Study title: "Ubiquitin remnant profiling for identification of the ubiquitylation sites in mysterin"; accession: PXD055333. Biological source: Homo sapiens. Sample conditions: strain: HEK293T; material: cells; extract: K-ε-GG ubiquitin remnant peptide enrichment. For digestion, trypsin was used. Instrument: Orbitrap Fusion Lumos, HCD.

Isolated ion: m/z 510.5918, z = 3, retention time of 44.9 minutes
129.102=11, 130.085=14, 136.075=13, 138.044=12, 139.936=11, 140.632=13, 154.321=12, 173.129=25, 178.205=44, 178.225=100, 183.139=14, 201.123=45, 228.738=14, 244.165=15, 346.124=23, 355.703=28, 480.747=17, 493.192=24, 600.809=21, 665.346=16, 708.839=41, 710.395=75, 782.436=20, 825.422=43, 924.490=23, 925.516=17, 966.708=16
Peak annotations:
710.395 y5
355.703 y5++
825.422 y6
924.490 y7
600.809 y9++
708.839 y11++
201.123 b2
129.102 y1-H2O
130.085 y1-NH3
173.129 a2
346.124 internal SEE
493.192 internal SEEF
Possible sequences:
1. LSEEFVDPK[+114.0429]SHK (98%)
Modified residues: a diglycine remnant of ubiquitin on K9; Monoisotopic mass: 1528.7522 Da; Precursor error: +0.9 ppm; Intensity explained: 53%; Taxon: Homo sapiens; Measured neutral mass: 1528.754 Da